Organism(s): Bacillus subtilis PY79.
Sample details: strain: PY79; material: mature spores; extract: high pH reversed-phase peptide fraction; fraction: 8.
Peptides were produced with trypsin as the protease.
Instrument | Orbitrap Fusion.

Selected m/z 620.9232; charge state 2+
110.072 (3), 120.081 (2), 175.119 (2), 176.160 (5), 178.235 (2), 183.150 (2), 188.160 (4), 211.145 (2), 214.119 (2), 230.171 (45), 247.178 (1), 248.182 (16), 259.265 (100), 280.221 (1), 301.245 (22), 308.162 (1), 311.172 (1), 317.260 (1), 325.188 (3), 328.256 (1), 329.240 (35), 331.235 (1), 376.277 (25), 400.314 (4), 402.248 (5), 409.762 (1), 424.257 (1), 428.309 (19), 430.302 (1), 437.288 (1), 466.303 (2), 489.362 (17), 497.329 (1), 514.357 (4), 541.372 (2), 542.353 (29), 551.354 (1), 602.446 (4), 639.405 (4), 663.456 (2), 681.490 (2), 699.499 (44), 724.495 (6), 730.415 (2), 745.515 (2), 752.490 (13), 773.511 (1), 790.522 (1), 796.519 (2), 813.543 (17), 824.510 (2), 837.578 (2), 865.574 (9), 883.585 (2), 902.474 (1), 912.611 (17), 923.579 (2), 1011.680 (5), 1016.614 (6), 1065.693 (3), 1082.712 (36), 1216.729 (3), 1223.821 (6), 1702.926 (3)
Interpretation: [TMT6plex]-VVNPLIK[TMT6plex]
Confidence in the match: confident
Molecular formula: C53[13C]8H107N11[15N]2O13; Theoretical neutral mass: 1239.8320 Da; Explained intensity: 59%; Order not shown by the fragments: none
Marked peaks:
183.150: int. PL-CO
211.145: int. PL
214.119: int. VN
230.171: whole tag
301.245: a1
311.172: int. VNP
325.188: int. NPL
329.240: b1
376.277: y1
400.314: a2
424.257: int. VNPL
428.309: b2
489.362: y2
514.357: a3
542.353: b3
602.446: y3
639.405: b4
681.490: y4-H2O
699.499: y4
724.495: a5
752.490: b5
796.519: y5-NH3
813.543: y5
837.578: a6
865.574: b6
912.611: y6